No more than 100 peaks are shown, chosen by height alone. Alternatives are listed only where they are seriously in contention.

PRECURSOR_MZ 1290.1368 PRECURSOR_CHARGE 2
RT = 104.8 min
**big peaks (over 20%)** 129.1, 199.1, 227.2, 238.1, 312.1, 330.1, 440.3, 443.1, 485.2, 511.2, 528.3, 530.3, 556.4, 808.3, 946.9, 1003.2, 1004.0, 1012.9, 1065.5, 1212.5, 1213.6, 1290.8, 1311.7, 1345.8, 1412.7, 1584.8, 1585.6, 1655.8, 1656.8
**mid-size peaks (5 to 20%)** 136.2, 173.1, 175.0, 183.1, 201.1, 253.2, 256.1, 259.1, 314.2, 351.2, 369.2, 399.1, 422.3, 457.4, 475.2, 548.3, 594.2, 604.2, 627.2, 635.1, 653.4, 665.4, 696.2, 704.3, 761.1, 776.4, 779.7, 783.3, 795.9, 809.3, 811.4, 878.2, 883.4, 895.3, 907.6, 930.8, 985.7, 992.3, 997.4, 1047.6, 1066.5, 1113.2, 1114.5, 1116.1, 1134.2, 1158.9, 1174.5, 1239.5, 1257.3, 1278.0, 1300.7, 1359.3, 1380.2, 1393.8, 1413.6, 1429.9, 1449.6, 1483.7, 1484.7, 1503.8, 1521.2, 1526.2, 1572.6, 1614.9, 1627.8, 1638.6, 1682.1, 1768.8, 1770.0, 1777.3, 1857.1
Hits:
  IIEEAPASIATATVFEQMEQCAVK: high, 99%
Formula: C112H183N27O38S2; Calculated mass: 2578.2659 Da; Error: -2.6 ppm; Intensity explained: 39%; Bonds covered: 14 of 23; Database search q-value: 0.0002; From protein: acetyl-CoA carboxylase (acaca.S, A0A1L8H7I7); Protein's organism: Xenopus laevis; Measured neutral mass: 2578.259 Da
Ion assignments: {"129.1": "y1-H2O", "199.1": "a2", "227.2": "b2", "457.4": "a4", "485.2": "b4", "528.3": "a5", "530.3": "y5-H2O", "548.3": "y5", "556.4": "b5", "653.4": "b6", "808.3": "y7", "809.3": "y7 M+1", "811.4": "b8", "1012.9": "y19²⁺", "1065.5": "y9", "1066.5": "y9 M+1", "1212.5": "y10", "1213.6": "y10 M+1", "1311.7": "y11", "1412.7": "y12", "1413.6": "y12 M+1", "1483.7": "y13", "1484.7": "y13 M+1", "1584.8": "y14", "1655.8": "y15", "1656.8": "y15 M+1", "1768.8": "y16", "1770.0": "y16 M+1"}

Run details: Sample from Xenopus laevis. Sample details: material: egg extract; extract: biotinylated H3.3 N-terminal tail peptide pull-down, streptavidin beads. Protease: trypsin. Acquired on Orbitrap Fusion with HCD. MS2 resolution: low (0.5 m/z tolerance).